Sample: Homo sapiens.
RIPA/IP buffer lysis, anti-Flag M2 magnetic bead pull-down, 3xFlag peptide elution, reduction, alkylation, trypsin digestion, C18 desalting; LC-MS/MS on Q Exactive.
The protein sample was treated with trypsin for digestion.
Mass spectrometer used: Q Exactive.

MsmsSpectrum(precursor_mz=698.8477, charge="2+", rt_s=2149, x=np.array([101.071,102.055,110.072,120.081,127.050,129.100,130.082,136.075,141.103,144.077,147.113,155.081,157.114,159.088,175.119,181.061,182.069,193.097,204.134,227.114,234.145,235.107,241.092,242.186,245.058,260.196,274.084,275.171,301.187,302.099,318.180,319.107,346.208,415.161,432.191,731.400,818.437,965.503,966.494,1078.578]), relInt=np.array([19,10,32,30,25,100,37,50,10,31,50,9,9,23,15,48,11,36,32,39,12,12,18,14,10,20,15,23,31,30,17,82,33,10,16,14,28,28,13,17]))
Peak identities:
  147.113 y1 +K
  204.134 y2 +G
  275.171 y3 +A
  346.208 y4 +A
  731.400 y8
  818.437 y9 +S
  965.503 y10 +F
  1078.578 y11 +L
  319.107 b2 +(+57.02)-NM(+15.99)
  432.191 b3 +L
  415.161 b3-NH3
  144.077 a1
  120.081 Imm-F
Proposed peptide: (+57.02)-NM(+15.99)LFSGTNIAAGK
Conf.: probable, 85%
Theoretical neutral mass: 1395.6817 Da | Precursor mass error: -0.6 ppm | Explained intensity: 37% | Bond coverage: 8 of 12 | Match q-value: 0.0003 | Order not shown by the fragments: N1-M2, G6-I9